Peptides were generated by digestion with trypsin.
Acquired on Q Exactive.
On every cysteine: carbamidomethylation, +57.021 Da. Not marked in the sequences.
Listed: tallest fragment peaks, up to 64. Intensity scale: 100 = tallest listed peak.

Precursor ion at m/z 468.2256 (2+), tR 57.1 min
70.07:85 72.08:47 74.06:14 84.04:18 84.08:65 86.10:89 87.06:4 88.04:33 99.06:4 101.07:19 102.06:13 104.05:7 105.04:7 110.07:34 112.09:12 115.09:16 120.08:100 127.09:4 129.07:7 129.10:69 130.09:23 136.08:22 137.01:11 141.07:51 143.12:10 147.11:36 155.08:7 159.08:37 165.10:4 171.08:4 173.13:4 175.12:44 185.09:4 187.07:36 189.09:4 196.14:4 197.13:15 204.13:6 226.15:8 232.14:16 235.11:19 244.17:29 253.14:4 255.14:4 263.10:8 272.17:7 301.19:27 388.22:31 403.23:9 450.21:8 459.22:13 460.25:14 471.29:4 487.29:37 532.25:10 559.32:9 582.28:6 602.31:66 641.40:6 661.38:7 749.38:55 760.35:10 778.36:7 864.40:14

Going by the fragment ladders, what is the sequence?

The precursor at m/z 468.2256 with charge 2+ has a neutral mass of 934.437 Da.

y ions: C-terminus first, starting mass water plus a proton (19.018):
y1 147.11: +128.09 = K
y2 244.17: +97.06 = P
y3 301.19: +57.02 = G
y4 388.22: +87.03 = S
y5 487.29: +99.07 = V
y6 602.31: +115.02 = D
y7 749.38: +147.07 = F
y8 864.40: +115.02 = D
What is left from the last y ion to MH+: 71.04 = A

Sequence matched: ADFDVSGPK (theoretical mass 934.440 Da).

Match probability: 0.99
Interpreted peaks: 70.07 -> immonium P; 72.08 -> immonium V; 84.08 -> immonium K-17; 88.04 -> immonium D; 120.08 -> immonium F; 127.09 -> internal GP-28; 129.10 -> y1-18; 130.09 -> y1-17; 147.11 -> y1; 155.08 -> internal GP; 159.08 -> a2; 187.07 -> b2; 226.15 -> y2-18; 235.11 -> internal DF-28; 244.17 -> y2; 263.10 -> internal DF; 301.19 -> y3; 388.22 -> y4; 459.22 -> p-18(2+); 487.29 -> y5; 602.31 -> y6; 749.38 -> y7; 864.40 -> y8